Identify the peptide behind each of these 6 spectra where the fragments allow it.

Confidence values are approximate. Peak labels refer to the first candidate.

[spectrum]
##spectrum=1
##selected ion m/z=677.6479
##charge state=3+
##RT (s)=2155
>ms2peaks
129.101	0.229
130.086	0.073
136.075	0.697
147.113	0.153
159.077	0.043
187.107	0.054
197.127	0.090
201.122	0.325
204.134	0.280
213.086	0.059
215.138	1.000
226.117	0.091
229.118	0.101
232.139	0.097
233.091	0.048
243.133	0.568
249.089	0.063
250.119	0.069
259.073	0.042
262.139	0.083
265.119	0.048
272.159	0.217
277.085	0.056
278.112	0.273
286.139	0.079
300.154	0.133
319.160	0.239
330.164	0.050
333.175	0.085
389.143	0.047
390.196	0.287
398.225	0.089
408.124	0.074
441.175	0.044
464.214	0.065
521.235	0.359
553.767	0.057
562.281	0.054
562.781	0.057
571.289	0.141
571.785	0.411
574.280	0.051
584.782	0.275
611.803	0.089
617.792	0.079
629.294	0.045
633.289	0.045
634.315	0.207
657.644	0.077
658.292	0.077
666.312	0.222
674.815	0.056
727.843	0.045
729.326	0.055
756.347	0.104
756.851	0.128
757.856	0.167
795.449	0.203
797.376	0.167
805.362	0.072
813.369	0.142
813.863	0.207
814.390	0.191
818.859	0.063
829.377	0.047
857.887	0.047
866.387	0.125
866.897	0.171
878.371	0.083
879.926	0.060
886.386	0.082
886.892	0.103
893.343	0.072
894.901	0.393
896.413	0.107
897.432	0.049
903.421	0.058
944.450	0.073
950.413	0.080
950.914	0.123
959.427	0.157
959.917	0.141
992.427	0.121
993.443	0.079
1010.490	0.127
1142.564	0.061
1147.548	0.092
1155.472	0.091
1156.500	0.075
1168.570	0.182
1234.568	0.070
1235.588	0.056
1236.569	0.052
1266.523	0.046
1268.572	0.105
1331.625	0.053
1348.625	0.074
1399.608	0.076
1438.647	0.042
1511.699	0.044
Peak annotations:
147.11 y1
319.16 y2
390.20 y3
521.24 y4
634.32 y5
797.38 y6
1010.49 y8
1147.55 y9
574.28 y9^2+
1234.57 y10
617.79 y10^2+
1348.63 y11
674.82 y11^2+
1511.70 y12
756.35 y12^2+
813.37 y13^2+
894.90 y14^2+
959.43 y15^2+
243.13 b2
129.10 y1-H2O
130.09 y1-NH3
886.39 y14-NH3^2+
950.41 y15-H2O^2+
950.91 y15-NH3^2+
215.14 a2
250.12 internal YN-CO
278.11 internal YN
441.18 internal YNY
136.08 imm(Y)
756.85 y12^2+ isotope
813.86 y13^2+ isotope
886.89 y14-NH3^2+ isotope
Peptide call: LEYNYNSHNVYIMAD[Carbamidomethyl]K
ID confidence: 75%
Precursor neutral mass: 2029.922 Da

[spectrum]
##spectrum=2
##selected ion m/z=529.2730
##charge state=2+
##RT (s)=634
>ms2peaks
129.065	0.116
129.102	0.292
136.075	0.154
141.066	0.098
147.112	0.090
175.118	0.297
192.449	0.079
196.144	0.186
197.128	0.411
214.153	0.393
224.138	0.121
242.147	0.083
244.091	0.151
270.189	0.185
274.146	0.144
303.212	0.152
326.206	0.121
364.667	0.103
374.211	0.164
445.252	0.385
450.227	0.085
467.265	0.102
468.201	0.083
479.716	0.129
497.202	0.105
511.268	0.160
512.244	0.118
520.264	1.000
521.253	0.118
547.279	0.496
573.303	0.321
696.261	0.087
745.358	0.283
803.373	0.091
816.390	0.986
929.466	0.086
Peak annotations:
175.12 y1
374.21 y3
445.25 y4
573.30 y5
745.36 y6
816.39 y7
929.47 y8
242.15 b2
364.67 y6-NH3^2+
224.14 b2-H2O
468.20 b4-NH3
214.15 a2
520.26 p-H2O^2+
244.09 internal AD[Carbamidomethyl]
Peptide call: QLAD[Carbamidomethyl]QAQAR
ID confidence: 90%
Modified residues: carbamidomethylation on D4
Chemical formula: C42H72N16O16
Matched intensity: 56%
Protein match: Large ribosomal subunit protein eL19 (rpl-19, O02639)
Precursor neutral mass: 1056.531 Da

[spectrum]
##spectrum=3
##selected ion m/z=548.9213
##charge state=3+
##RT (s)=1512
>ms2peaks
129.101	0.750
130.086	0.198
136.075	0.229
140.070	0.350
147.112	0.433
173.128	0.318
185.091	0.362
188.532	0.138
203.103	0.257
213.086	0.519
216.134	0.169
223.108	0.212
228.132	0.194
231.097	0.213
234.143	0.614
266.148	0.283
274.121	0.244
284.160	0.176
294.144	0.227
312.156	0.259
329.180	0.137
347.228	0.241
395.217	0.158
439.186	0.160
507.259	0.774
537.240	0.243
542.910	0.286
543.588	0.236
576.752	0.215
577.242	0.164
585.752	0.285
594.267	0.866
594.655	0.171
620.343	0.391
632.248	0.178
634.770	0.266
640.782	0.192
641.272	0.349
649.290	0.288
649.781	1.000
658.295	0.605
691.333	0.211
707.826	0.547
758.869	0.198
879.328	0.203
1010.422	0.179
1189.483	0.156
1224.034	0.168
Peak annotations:
147.11 y1
234.14 y2
347.23 y3
507.26 y4
620.34 y5
594.27 y10^2+
658.30 y11^2+
707.83 y12^2+
231.10 b2
129.10 y1-H2O
130.09 y1-NH3
216.13 y2-H2O
585.75 y10-NH3^2+
649.29 y11-H2O^2+
649.78 y11-NH3^2+
213.09 b2-H2O
312.16 b3-H2O
203.10 a2
542.91 p-H2O^3+
228.13 internal VQ
274.12 internal IC[Carbamidomethyl]
329.18 internal TVQ
Peptide call: ETVQSESNQIC[Carbamidomethyl]LSK, carrying a sodium ion in place of a proton (+21.982 Da) at an undetermined site
ID confidence: 90%
Protein match: Elongation factor 2 (eef-2, P29691)
Precursor neutral mass: 1643.742 Da

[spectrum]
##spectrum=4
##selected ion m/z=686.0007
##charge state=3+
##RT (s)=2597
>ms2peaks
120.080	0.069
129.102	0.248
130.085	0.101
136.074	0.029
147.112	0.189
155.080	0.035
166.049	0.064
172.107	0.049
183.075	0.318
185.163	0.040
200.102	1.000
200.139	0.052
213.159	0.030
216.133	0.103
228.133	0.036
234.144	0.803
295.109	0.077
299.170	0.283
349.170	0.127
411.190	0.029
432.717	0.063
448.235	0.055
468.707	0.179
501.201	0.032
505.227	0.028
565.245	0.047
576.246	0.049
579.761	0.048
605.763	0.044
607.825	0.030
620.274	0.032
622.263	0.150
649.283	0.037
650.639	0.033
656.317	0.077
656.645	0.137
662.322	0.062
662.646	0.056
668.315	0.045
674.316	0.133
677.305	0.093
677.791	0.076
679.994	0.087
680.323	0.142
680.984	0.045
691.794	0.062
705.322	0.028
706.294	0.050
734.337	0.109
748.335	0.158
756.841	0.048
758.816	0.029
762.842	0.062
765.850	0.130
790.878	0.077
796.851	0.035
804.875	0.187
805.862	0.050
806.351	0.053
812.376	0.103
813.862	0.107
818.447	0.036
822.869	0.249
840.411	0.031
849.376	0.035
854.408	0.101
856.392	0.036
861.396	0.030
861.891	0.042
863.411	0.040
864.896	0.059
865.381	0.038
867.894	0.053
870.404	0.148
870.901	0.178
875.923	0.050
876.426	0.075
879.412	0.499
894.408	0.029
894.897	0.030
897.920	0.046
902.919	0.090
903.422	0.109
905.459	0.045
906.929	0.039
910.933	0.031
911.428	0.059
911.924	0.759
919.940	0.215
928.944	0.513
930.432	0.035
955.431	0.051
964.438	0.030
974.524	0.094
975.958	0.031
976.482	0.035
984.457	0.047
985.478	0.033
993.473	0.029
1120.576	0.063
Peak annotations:
147.11 y1
234.14 y2
349.17 y3
448.24 y4
1120.58 y11
765.85 y15^2+
822.87 y16^2+
879.41 y17^2+
928.94 y18^2+
662.32 y19^3+
200.10 b2
299.17 b3
129.10 y1-H2O
130.09 y1-NH3
216.13 y2-H2O
756.84 y15-H2O^2+
813.86 y16-H2O^2+
870.40 y17-H2O^2+
870.90 y17-NH3^2+
919.94 y18-H2O^2+
984.46 y19-NH3^2+
183.08 b2-NH3
172.11 a2
679.99 p-H2O^3+
680.32 p-NH3^3+
185.16 internal VL-CO
200.14 internal QV-CO
213.16 internal VL
228.13 internal QV
Peptide call: AQVLNGLSDTNSSGLLVDSK plus a calcium ion in place of two protons (+37.947 Da), site not determined
ID confidence: 90%
Protein match: Guanyl-specific ribonuclease pgl-1 (pgl-1, Q9TZQ3)
Precursor neutral mass: 2054.980 Da

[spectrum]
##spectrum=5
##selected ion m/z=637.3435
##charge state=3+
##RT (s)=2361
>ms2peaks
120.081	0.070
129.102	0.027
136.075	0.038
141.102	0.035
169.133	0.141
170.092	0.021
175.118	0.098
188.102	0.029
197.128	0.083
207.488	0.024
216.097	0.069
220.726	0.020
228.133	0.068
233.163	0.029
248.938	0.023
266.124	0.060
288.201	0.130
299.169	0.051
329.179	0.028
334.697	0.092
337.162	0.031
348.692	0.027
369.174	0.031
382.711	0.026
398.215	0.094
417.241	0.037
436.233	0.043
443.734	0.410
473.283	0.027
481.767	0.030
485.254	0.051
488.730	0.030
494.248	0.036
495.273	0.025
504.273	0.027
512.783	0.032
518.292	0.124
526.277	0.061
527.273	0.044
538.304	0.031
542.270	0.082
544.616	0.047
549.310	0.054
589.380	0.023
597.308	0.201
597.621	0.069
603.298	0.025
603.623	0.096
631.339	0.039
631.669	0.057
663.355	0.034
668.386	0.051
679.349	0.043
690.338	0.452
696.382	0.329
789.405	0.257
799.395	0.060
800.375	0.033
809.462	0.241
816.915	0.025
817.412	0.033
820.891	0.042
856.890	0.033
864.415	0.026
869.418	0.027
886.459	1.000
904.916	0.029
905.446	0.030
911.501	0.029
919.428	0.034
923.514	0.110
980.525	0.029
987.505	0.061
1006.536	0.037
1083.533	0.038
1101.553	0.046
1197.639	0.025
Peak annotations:
175.12 y1
288.20 y2
417.24 y3
518.29 y4
690.34 y5
789.41 y6
886.46 y7
443.73 y7^2+
987.51 y8
494.25 y8^2+
1101.55 y9
398.22 b3
526.28 b4
597.31 b5
696.38 b6
348.69 b6^2+
809.46 b7
923.51 b8
512.78 b9^2+
337.16 y5-NH3^2+
869.42 y7-NH3
485.25 y8-H2O^2+
1083.53 y9-H2O
542.27 y9-H2O^2+
816.92 y14-NH3^2+
679.35 b6-NH3
1006.54 b9-H2O
504.27 b9-NH3^2+
233.16 a2
668.39 a6
631.34 p-H2O^3+
631.67 p-NH3^3+
169.13 internal PV-CO
188.10 internal NT-CO
197.13 internal PV
216.10 internal NT
228.13 internal LN
266.12 internal HQ
299.17 internal QAV
329.18 internal LNT
369.17 internal PVD[Carbamidomethyl]
120.08 imm(F)
817.41 y14-NH3^2+ isotope
Peptide call: FLHQAVLNTPVD[Carbamidomethyl]TEIR
ID confidence: 90%
Modified residues: carbamidomethylation on D12
Chemical formula: C85H136N24O26
Matched intensity: 80%
Protein match: Vitellogenin-6 (vit-6, P18948)
Precursor neutral mass: 1909.009 Da

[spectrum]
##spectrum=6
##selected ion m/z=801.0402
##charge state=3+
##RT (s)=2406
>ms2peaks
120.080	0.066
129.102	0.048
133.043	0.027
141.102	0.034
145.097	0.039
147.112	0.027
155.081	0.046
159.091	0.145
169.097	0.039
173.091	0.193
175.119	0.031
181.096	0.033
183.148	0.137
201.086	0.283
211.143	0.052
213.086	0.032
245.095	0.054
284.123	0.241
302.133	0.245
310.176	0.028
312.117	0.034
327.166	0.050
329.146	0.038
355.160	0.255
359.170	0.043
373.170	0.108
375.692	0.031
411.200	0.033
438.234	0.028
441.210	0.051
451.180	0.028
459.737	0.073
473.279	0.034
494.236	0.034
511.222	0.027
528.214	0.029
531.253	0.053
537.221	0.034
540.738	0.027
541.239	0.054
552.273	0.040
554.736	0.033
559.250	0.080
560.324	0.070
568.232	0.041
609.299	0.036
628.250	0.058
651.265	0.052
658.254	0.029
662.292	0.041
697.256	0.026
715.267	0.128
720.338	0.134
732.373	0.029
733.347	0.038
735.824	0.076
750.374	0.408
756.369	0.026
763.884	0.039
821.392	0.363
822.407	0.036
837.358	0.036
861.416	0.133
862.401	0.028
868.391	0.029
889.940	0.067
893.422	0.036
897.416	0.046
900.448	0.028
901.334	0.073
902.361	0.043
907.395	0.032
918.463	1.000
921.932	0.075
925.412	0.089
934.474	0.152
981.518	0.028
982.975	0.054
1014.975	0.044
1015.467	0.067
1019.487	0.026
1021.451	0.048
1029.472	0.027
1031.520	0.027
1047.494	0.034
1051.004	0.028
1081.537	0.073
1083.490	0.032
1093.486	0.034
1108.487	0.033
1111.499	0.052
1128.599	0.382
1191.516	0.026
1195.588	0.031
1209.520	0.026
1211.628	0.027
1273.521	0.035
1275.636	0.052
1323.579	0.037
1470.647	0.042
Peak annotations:
147.11 y1
310.18 y2
438.23 y3
552.27 y4
327.17 y5^2+
750.37 y6
375.69 y6^2+
918.46 y8
459.74 y8^2+
1128.60 y10
1275.64 y11
763.88 y14^2+
821.39 y15^2+
893.42 y17^2+
921.93 y18^2+
1014.98 y19^2+
201.09 b2
302.13 b3
373.17 b4
559.25 b5
1273.52 b13
129.10 y1-H2O
732.37 y6-H2O
733.35 y6-NH3
900.45 y8-H2O
889.94 y18-CH4SO^2+
982.98 y19-CH4SO^2+
284.12 b3-H2O
355.16 b4-H2O
541.24 b5-H2O
1209.52 b13-CH4SO
173.09 a2
531.25 a5
141.10 internal PA-CO
155.08 internal AT[Dehydrated]
169.10 internal PA
181.10 internal T[Dehydrated]P
183.15 internal PL-CO
211.14 internal PL
245.10 internal PM[Oxidation]
359.17 internal TAW
441.21 internal PTNQ
609.30 internal PAPTNQ
159.09 imm(W)
Peptide call: AETAWGSGDAT[Dehydrated]PM[Oxidation]PLPAPTNQYK
ID confidence: 60%
Competing matches: AETAWGS[Dehydrated]GDATPM[Oxidation]PLPAPTNQYK, 10%; AETAWGSGD[Dehydrated]ATPM[Oxidation]PLPAPTNQYK, 10%
Too few site-determining ions to place the modification firmly.
Protein match: Guanyl-specific ribonuclease pgl-1 (pgl-1, Q9TZQ3)
Precursor neutral mass: 2400.099 Da

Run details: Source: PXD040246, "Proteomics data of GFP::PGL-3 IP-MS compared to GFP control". Sample: Caenorhabditis elegans. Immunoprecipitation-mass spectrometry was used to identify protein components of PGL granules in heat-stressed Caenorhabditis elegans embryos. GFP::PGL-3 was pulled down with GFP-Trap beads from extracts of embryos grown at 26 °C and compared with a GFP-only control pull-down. Conditions of this sample: material: embryos; treatment: heat stress (26 °C); extract: GFP-Trap immunoprecipitation. Proteins were proteolysed with trypsin. Acquired on Orbitrap Exploris 480 with HCD.